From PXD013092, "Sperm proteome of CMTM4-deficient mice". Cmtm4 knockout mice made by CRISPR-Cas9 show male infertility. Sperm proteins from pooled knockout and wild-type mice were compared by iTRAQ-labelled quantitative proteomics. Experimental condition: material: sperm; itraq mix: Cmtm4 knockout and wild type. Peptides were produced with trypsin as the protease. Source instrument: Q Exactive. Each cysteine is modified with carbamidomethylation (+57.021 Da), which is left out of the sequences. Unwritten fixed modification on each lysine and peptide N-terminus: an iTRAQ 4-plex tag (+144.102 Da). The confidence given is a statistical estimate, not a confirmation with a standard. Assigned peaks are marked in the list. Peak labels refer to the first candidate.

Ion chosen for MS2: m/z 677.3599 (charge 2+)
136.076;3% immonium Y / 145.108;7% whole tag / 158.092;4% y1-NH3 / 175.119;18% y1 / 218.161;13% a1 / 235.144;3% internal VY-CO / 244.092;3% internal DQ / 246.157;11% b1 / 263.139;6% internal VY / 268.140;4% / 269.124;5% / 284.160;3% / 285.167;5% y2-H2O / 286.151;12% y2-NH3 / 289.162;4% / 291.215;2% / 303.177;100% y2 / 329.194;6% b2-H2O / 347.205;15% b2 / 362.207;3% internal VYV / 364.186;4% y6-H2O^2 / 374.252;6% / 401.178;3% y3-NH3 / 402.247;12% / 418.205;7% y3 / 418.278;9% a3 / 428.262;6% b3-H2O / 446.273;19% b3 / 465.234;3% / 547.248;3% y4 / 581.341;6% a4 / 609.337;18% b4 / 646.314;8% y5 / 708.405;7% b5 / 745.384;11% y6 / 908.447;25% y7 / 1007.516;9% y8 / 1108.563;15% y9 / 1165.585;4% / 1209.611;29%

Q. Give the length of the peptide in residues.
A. 10 residues in total.

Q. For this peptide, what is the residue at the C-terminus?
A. Arginine (R).

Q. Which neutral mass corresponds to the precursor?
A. Multiplying (m/z − 1.00728) by 2 gives a neutral mass of 1352.705 Da.

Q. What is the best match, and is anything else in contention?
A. TTVYVVEDQR (99%)

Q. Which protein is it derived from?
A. Cysteine-rich and transmembrane domain-containing protein 1 (Cystm1, Q8K353), residues 68 to 77.

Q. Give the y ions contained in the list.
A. y1, y2, y3, y4, y5, y6, y7, y8 and y9.

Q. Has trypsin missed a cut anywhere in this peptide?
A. No.

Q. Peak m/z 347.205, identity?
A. The peak at m/z 347.205 comes from b2, that is, the first 2 residues (TT), charge 1+.